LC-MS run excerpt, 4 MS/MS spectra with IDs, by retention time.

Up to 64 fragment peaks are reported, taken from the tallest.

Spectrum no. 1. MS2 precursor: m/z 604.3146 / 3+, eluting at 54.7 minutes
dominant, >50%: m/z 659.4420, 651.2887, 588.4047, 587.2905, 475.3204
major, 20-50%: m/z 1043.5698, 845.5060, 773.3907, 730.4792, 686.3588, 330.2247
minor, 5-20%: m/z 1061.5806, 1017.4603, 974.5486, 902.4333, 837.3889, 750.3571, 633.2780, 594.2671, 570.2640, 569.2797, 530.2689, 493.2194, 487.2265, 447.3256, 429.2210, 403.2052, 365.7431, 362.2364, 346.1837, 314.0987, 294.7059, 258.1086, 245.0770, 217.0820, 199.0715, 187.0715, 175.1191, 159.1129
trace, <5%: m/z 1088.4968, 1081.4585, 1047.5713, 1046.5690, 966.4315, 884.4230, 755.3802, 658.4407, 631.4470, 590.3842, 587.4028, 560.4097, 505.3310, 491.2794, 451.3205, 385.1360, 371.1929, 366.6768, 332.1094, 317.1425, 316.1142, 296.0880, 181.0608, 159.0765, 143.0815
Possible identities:
1. (tmtpro)-GILAADESVGTM(ox)GNR (very strong)
Interpreted peaks: internal AA 143.0815; internal GT 159.0765; y1 175.1191; internal AD 187.0715; internal ES-H2O 199.0715; internal ES 217.0820; internal DE 245.0770; internal AAD 258.1086; internal DES-H2O 314.0987; internal ADE 316.1142; y6-H2O++ 317.1425; internal DES 332.1094; y3 346.1837; b1 362.2364; y7-H2O++ 366.6768; internal LAAD 371.1929; y4-CH4SO 429.2210; a2 447.3256; b2 475.3204; y4 493.2194; y5-CH4SO 530.2689; a3 560.4097; y6-CH4SO 587.2905; b3 588.4047; y5 594.2671; a4 631.4470; y6-H2O 633.2780; y6 651.2887; b4 659.4420; y7-CH4SO 686.3588; b5 730.4792; y7 750.3571; y8-CH4SO 773.3907; y8 837.3889; b6 845.5060; y9-CH4SO 902.4333; y9 966.4315; b7 974.5486; y10-CH4SO 1017.4603; b8-H2O 1043.5698; b8 1061.5806; y10 1081.4585; y11-CH4SO 1088.4968

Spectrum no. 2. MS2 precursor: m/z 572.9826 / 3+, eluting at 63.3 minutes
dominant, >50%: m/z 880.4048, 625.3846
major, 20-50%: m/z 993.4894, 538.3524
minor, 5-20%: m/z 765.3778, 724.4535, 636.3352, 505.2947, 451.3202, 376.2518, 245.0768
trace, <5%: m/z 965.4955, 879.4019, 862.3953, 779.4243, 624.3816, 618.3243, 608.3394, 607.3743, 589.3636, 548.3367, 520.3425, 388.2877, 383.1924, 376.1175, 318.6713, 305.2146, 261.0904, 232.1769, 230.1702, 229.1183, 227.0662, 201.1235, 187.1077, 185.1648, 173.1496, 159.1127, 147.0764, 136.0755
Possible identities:
1. (tmtpro)-AEMEDLVSSK(tmtpro) (very strong)
Interpreted peaks: internal VS-CO 159.1127; internal VS 187.1077; internal DL-CO 201.1235; internal ED-H2O 227.0662; internal DL 229.1183; internal ED 245.0768; internal EM 261.0904; whole tag 305.2146; internal MED 376.1175; b1 376.2518; y1 451.3202; b2 505.2947; y2-H2O 520.3425; y2 538.3524; y3-H2O 607.3743; a3 608.3394; b3-H2O 618.3243; y3 625.3846; b3 636.3352; y4 724.4535; b4 765.3778; b5-H2O 862.3953; b5 880.4048; a6 965.4955; b6 993.4894

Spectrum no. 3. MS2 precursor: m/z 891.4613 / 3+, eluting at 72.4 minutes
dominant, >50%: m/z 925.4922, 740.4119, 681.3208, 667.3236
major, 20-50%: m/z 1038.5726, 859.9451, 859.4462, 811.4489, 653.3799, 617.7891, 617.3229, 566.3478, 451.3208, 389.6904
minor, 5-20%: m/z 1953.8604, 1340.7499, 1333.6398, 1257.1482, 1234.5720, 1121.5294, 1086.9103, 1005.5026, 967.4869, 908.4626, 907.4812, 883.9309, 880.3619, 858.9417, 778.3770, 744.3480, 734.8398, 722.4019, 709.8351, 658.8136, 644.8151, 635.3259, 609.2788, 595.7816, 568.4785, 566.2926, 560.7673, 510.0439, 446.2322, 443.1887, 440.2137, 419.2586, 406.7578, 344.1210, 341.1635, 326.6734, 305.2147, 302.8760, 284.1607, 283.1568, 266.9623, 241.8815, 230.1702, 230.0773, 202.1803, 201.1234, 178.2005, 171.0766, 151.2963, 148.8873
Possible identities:
1. (tmtpro)-NM(ox)DPLNDNVTSLLNASSDK(tmtpro) (very strong)
Interpreted peaks: internal VT 201.1234; internal ND 230.0773; whole tag 305.2147; internal NDN 344.1210; b1 419.2586; internal DPLN 440.2137; internal NDNV 443.1887; y1 451.3208; b2 566.2926; y2 566.3478; b3-CH4SO 617.3229; y3 653.3799; b3 681.3208; y4-H2O 722.4019; y4 740.4119; b4 778.3770; y5 811.4489; y6-H2O 907.4812; y6-NH3 908.4626; y6 925.4922; b6 1005.5026; y7 1038.5726; b8 1234.5720; b9 1333.6398

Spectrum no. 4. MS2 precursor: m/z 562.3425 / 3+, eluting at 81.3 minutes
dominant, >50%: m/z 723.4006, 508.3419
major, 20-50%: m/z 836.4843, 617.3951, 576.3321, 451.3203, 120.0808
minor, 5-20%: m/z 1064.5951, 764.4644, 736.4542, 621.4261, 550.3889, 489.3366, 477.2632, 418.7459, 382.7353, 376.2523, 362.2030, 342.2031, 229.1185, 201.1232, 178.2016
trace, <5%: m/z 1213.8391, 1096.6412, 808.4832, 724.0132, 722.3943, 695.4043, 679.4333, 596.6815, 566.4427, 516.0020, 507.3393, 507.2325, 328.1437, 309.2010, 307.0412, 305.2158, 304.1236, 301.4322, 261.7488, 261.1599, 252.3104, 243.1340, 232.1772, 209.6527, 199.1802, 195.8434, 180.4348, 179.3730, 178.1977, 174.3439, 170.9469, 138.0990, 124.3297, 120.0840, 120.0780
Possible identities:
1. (tmtpro)-GDVFLLDLGK(tmtpro) (very strong)
Interpreted peaks: Imm-F 120.0808; internal LD-CO 201.1232; internal LD 229.1185; internal FL 261.1599; whole tag 305.2158; internal LLD 342.2031; y1 451.3203; b2 477.2632; y2 508.3419; b3 576.3321; y3 621.4261; a4 695.4043; b4 723.4006; y4 736.4542; b5 836.4843; b7 1064.5951

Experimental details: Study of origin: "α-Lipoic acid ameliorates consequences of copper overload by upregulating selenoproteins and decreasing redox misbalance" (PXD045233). The sample comes from Mus musculus. The study tests whether alpha-lipoic acid (LA) mitigates copper overload in mouse 3T3-L1 preadipocytes lacking the copper transporter Atp7a, comparing it with the copper chelator bathocuproinedisulfonate (BCS). Wild type and Atp7a knockout cells were treated with or without LA or BCS for 10 days, and their proteomes were compared by TMT-labelled and DIA proteomics. Recorded for this sample: strain: 3T3-L1; material: preadipocytes; method: TMTpro labelling, no fractionation. Digest: trypsin. Ions fragmented via HCD.